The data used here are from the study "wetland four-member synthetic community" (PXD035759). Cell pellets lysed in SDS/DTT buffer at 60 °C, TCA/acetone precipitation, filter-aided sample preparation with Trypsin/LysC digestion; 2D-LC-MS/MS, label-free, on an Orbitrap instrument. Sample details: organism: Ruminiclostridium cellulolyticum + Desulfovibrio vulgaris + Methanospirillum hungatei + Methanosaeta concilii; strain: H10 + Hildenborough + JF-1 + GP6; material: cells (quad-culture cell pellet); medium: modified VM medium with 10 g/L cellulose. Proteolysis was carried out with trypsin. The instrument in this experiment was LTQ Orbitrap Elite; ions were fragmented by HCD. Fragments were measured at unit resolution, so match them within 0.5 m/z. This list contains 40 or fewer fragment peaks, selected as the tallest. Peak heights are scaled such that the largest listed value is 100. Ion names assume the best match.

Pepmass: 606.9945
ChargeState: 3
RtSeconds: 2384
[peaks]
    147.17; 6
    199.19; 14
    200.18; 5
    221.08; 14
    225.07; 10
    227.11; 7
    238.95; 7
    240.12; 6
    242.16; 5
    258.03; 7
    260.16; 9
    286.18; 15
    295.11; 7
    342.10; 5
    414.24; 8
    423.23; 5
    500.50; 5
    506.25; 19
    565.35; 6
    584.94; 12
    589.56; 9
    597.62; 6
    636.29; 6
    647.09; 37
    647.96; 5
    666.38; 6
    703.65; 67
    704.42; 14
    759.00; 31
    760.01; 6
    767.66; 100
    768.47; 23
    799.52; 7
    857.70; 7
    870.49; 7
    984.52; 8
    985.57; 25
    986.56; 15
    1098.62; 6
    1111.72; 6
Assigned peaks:
- y1 +K, 147.17
- y2 +L, 260.16
- y3 +Y, 423.23
- y5 +AA, 565.35
- y6 +T, 666.38
- y10++, 589.56
- y11++ +N, 647.09
- y12++ +I, 703.65
- y13++ +Q, 767.66
- b3 +DGI, 286.18
- b4 +Q, 414.24
- y2-H2O, 242.16
- y13-H2O+++, 506.25
- a3, 258.03
Leading candidate: DGIQINRLNETAAYLK - 0.99
PTMs: none
Formula: C79H131N23O26
Monoisotopic mass: 1817.9636 Da
Precursor mass error: -1.0 ppm
Matched intensity: 53%
Cleavages seen: 9 of 15
Species: Ruminiclostridium cellulolyticum
Precursor neutral mass: 1817.962 Da